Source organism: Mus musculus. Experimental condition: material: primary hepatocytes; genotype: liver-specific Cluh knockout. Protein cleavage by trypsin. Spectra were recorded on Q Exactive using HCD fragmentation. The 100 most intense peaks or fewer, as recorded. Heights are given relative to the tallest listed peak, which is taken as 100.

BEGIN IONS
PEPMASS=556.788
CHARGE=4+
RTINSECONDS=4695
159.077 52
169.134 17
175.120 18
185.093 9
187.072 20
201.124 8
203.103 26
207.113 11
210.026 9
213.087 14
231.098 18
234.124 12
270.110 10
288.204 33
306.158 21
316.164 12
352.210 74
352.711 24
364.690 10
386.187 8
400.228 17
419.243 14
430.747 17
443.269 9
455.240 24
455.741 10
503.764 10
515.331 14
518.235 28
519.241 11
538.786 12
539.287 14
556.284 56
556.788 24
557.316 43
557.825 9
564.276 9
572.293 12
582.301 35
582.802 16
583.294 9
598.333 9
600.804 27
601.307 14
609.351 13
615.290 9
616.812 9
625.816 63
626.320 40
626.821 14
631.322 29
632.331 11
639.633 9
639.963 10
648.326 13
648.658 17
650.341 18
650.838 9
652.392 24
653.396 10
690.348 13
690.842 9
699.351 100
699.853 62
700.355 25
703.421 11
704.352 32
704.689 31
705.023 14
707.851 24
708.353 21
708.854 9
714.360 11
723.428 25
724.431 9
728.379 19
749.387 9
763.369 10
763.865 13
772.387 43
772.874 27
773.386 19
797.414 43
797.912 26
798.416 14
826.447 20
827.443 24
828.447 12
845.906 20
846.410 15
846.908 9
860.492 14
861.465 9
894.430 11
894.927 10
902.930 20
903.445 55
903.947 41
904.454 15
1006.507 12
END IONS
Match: IPAHPDPVFSSSEHAHQVLR
Assignment confidence: near certain, 99%
Chemical formula: C99H150N30O29
Matched intensity: 54%
Bond coverage: 15 of 19
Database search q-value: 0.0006
From protein: Vitamin K-dependent protein C (Proc, P33587)
Position in protein: 19-38
Protein's organism: Mus musculus
Neutral mass: 2223.123 Da
Specificity: one end was not made by the enzyme
Assigned peaks: 699.351 y12++, 625.816 y11++, 699.853 y12++ isotope, 903.445 y16++, 797.414 y14++, 903.947 y16++ isotope, 626.320 y11++ isotope, 582.301 y10++, 288.204 y2, 704.352 y19+++, 704.689 y19+++ isotope, 631.322 b6, 518.235 int PAHPD, 797.912 y14++ isotope, 723.428 y6, 700.355 y12++ 2nd isotope, 556.788 p++++, 652.392 y5, 827.443 b8, 306.158 int PAH, 728.379 b7, 175.120 y1, 430.747 y7++, 648.658 y17+++ isotope, 582.802 y10++ isotope, 904.454 y16++ 2nd isotope, 626.821 y11++ 2nd isotope, 419.243 b4, 860.492 y7, 705.023 y19+++ 2nd isotope, 798.416 y14++ 2nd isotope, 539.287 y9++ isotope, 515.331 y4, 213.087 int PD, 690.348 y12-H2O++, 648.326 y17+++, 316.164 b6++, 538.786 y9++, 828.447 b8 isotope, 519.241 int PAHPD isotope, 632.331 b6 isotope, 653.396 y5 isotope, 364.690 b7++, 615.290 int PAHPDP, 185.093 int PD-CO, 616.812 y11-H2O++, 724.431 y6 isotope